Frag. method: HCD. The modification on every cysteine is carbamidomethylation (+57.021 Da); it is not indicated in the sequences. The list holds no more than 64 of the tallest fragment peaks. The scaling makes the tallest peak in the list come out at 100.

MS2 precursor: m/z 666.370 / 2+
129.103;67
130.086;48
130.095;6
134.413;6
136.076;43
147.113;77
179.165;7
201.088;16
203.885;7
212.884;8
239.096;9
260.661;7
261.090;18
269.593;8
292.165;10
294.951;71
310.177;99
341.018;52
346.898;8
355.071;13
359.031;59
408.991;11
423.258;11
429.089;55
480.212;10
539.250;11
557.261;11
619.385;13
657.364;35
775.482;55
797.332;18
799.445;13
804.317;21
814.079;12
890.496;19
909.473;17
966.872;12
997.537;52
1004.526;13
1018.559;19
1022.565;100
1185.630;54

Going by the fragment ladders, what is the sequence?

Precursor m/z = 666.370, charge = 2+, neutral mass = 1330.725 Da.

The y ladder begins at 19.018 (water plus a proton) and is read from the C-terminus:
y1 147.113: +128.095 = K
y2 310.177: +163.064 = Y
y3 423.258: +113.081 = L/I
y5 619.385: +196.127 = tentatively P + V, order unknown
y6 775.482: +156.097 = R
y7 890.496: +115.014 = D
y8 1018.559: +128.063 = Q
Interval from the last y ion to the full peptide (MH+): 313.17 = a gap (residues unknown)

Take a proton (1.007) as the start and read the b series from the N-terminus:
b2 201.088: +200.081 = tentatively A + E, order unknown
b 557.261: +356.173 = a gap (residues unknown)
b 909.473: +352.212 = a gap (residues unknown)
b 1022.565: +113.092 = L/I
b 1185.630: +163.065 = Y
Step from the last b ion to MH+ less water: 128.09 = K

Joining the ladders at b 201.088 and y 1018.559: 113.09 = L/I

Together the steps give [200.081]LQDR[196.127]LYK, with each open stretch written as its mass. I and L are not distinguished.

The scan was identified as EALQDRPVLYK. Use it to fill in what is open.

The gap of 200.081 is EA, calculated 200.080.
The gap of 196.127 is PV, calculated 196.121.
Peptide mass: 1330.725 Da (calculated).

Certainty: very high
Fragment matches:
ion	m/z
y1-18	129.10
y1-17	130.09
Y immonium	136.08
y1	147.11
b2	201.09
y2-18	292.17
y2	310.18
y3	423.26
b5-18	539.25
b5	557.26
y5	619.39
parent-18^2	657.36
y6	775.48
y7	890.50
b8	909.47
y8	1018.56
b9	1022.57
b10	1185.63